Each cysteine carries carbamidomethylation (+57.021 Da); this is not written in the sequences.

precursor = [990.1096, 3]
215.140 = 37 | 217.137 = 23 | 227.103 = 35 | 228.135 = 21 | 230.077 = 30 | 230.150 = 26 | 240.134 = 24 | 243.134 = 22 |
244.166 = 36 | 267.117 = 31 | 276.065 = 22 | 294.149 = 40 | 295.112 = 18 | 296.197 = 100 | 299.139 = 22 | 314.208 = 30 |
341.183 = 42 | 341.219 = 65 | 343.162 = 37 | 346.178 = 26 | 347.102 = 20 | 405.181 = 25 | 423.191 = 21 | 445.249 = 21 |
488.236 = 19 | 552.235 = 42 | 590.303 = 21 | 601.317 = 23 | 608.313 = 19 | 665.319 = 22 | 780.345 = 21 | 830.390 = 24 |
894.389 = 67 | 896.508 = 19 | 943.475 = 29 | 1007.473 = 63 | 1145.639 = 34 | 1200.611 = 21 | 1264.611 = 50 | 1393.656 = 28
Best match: VTIMYYCDADNNLEGSLLNDIEEM[Oxidation]K picked at isotope +2, 90%; or VTIMYYCDADNN[Deamidated]LEGSLLNDIEEM[Oxidation]K picked at isotope +1, 5%
Mods: oxidation on M24
Formula: C125H196N30O47S3
Share of listed intensity explained: 82%
Bond coverage: 12 of 24
Precursor neutral mass: 2967.307 Da (M+2 peak)
Residues whose order the peaks leave open: V1-I3, Y6-L13, G15-L17, M24-K25
Fragment matches for the first candidate: 294.149 -> y(2)+; 423.191 -> y(3)+; 552.235 -> y(4)+; 665.319 -> y(5)+; 780.345 -> y(6)+; 894.389 -> y(7)+; 1007.473 -> y(8)+; 1264.611 -> y(11)+; 1393.656 -> y(12)+; 314.208 -> b(3)+; 445.249 -> b(4)+; 608.313 -> b(5)+; 230.150 -> y(2)-CH4SO+; 405.181 -> y(3)-H2O+; 488.236 -> y(4)-CH4SO+; 601.317 -> y(5)-CH4SO+; 830.390 -> y(7)-CH4SO+; 943.475 -> y(8)-CH4SO+; 1200.611 -> y(11)-CH4SO+; 296.197 -> b(3)-H2O+; 590.303 -> b(5)-H2O+; 215.140 -> int. TI; 228.135 -> int. NL; 230.077 -> int. DN; 243.134 -> int. LE; 267.117 -> int. MY-CO; 276.065 -> int. CD; 295.112 -> int. MY; 341.219 -> int. LLN; 343.162 -> int. LND; 346.178 -> int. TIM; 347.102 -> int. CDA

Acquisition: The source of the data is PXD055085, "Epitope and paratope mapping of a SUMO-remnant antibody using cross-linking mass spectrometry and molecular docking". Conditions of this sample: material: purified SUMO-remnant antibody; dose: 1 µg antibody; extract: LysC digest. The method of fragmentation was HCD.